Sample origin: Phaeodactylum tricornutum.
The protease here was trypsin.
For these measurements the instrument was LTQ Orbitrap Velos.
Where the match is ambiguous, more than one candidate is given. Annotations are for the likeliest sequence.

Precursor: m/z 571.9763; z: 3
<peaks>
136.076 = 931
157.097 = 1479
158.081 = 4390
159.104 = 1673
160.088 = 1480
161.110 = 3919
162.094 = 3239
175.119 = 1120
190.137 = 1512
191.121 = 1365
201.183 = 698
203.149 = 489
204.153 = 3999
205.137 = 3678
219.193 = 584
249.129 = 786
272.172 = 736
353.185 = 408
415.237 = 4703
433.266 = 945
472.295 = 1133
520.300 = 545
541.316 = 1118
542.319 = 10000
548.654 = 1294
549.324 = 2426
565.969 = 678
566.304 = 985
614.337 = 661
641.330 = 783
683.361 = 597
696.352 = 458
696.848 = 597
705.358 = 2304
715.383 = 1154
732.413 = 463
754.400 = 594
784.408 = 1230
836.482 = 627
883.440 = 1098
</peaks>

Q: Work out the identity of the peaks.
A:
imm. Y: 136.076
y1: 175.119
b1: 433.266
b2: 520.300
y4-H2O: 542.319
parent-H2O+++: 565.969
parent-NH3+++: 566.304
y5-NH3: 614.337
y11++: 641.330
b3: 683.361
y6-NH3: 715.383
y6: 732.413
b4: 754.400
b5: 883.440

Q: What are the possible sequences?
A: (itraq8)-QSYAEVTATQRR (confidence 99%)

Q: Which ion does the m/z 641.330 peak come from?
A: The ion observed at m/z 641.330 is y11++. It represents the last 11 residues (SYAEVTATQRR), charge 2+.

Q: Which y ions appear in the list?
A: y1, y6 and y11.

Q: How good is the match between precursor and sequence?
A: The error is -2.4 ppm, given a calculated m/z of 571.9777.

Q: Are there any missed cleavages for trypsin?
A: The count is 1, after R11.